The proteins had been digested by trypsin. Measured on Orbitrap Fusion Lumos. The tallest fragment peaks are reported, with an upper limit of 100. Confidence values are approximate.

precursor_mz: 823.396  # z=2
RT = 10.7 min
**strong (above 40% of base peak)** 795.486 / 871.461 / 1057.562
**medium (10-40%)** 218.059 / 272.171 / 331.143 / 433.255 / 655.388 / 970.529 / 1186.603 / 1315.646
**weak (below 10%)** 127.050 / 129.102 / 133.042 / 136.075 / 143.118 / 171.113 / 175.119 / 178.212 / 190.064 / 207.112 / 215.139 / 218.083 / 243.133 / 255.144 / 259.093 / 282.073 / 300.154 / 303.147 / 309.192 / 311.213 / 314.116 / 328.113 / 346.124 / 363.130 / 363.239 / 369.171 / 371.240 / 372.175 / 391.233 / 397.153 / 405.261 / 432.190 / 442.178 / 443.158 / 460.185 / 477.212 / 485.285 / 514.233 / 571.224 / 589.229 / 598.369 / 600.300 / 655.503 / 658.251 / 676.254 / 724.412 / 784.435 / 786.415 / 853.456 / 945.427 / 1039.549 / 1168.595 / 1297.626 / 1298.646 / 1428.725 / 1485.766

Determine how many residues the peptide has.
It has 15 residues.

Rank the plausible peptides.
C[Carbamidomethyl]GLEESVSEGLNVPR
Confidence: 99%
Alternatives: nothing close

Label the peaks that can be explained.
133.04: a1, 143.12: GL-CO internal, 171.11: GL internal, 175.12: y1, 190.06: a2, 215.14: LE-CO internal, 218.06: b2, 243.13: LE internal, 255.14: y2-NH3, 259.09: EE internal, 272.17: y2, 300.15: GLE internal, 303.15: a3, 328.11: EES-H2O internal, 331.14: b3, 346.12: EES internal, 371.24: y3, 372.18: LEE internal, 432.19: a4, 442.18: b4-H2O, 460.19: b4, 485.29: y4, 589.23: b5, 598.37: y5, 655.39: y6, 658.25: b6-H2O, 676.25: b6, 784.44: y7, 853.46: y8-H2O, 871.46: y8, 970.53: y9, 1039.55: y10-H2O, 1057.56: y10, 1168.60: y11-H2O, 1186.60: y11, 1297.63: y12-H2O, 1315.65: y12, 1428.73: y13

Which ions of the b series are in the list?
b2, b3, b4, b5 and b6.

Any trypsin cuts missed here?
None.